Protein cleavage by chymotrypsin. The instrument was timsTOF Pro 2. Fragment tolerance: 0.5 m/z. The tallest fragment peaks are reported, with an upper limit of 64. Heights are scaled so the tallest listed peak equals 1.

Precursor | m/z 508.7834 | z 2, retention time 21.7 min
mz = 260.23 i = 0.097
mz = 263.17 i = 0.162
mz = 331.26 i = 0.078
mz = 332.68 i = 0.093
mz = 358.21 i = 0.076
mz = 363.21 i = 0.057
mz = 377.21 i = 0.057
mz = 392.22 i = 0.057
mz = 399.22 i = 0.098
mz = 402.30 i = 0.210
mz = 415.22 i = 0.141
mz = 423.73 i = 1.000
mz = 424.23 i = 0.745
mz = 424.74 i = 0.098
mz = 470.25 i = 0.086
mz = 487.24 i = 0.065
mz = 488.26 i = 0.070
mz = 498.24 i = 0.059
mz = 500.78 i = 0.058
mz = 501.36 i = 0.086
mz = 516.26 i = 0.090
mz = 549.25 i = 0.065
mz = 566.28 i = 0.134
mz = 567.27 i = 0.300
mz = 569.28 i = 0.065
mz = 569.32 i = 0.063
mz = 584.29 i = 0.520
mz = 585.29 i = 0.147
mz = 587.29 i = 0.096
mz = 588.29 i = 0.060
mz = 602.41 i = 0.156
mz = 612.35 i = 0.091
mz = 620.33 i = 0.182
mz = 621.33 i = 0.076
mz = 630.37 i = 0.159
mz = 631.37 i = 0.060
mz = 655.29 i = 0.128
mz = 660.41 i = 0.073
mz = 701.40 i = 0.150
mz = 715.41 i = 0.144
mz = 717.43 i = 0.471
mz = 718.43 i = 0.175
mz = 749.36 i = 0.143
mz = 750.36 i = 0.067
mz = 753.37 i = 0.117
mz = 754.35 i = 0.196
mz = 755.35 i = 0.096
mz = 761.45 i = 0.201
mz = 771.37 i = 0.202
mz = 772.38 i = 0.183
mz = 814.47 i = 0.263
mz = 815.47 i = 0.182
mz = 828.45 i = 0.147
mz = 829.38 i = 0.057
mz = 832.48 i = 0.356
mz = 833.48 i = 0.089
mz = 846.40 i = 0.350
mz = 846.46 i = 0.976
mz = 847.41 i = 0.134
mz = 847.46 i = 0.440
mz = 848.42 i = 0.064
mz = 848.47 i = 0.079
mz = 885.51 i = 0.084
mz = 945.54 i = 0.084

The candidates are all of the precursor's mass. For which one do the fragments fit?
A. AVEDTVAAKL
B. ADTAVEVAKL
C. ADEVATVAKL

AVEDTVAAKL, choice A.

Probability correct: 0.99
Peak assignments: [(260.23, "y2+"), (331.26, "y3+"), (402.30, "y4+"), (415.22, "b4+"), (423.73, "y8++"), (488.26, "a5+"), (498.24, "b5-H2O+"), (501.36, "y5+"), (516.26, "b5+"), (587.29, "a6+"), (602.41, "y6+"), (717.43, "y7+"), (718.43, "y7+ iso1"), (828.45, "y8-H2O+"), (846.46, "y8+"), (847.41, "y8+ iso1"), (885.51, "b9+"), (945.54, "y9+")]